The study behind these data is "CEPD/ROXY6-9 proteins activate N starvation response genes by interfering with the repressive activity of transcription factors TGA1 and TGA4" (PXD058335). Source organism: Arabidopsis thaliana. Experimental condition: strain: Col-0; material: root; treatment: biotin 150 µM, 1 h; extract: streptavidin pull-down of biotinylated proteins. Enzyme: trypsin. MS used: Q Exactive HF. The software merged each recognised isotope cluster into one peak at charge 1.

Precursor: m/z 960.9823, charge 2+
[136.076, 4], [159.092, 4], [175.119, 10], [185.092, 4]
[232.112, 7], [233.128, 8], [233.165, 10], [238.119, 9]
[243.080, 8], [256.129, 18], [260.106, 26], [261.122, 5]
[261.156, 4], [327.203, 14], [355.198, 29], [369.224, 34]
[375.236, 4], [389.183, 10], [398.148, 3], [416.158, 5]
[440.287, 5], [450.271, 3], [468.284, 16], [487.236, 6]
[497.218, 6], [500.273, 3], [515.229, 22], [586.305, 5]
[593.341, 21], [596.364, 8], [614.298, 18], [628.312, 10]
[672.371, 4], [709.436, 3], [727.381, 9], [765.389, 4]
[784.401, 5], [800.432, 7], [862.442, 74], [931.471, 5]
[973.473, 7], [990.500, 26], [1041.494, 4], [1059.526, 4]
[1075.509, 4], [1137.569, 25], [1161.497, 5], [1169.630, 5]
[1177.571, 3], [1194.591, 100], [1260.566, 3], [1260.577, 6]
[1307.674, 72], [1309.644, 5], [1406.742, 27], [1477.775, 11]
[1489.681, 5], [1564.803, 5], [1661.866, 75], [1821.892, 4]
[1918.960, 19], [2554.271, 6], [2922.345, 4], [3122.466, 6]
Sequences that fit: {"VC(cam)PSAVLGFQPGDAFTVR": "very high"}
PTMs: carbamidomethylation on C2; Chemical formula: C86H133N23O25S; Theoretical neutral mass: 1919.9564 Da; Error: -3.3 ppm; Bond coverage: 14 of 17; Observed mass: 1919.950 Da; Residues whose order the peaks leave open: G12-D13, A14-F15, T16-V17
Peaks accounted for:
ion	m/z
y1	175.119
int PS	185.092
a2	232.112
int PSA-H2O	238.119
int PSA	256.129
b2	260.106
int PSAV	355.198
y3	375.236
int C(cam)PSA	416.158
int PSAVL	468.284
y9-NH3²⁺	487.236
b5-H2O	497.218
b5	515.229
a6	586.305
y5	593.341
b6	614.298
b7	727.381
y7	765.389
b8	784.401
y8	862.442
b9	931.471
y9-NH3	973.473
y9	990.500
b10	1059.526
y10	1137.569
y11-NH3	1177.571
y11	1194.591
y12	1307.674
y13	1406.742
y14	1477.775
y15	1564.803
y16	1661.866
y17	1821.892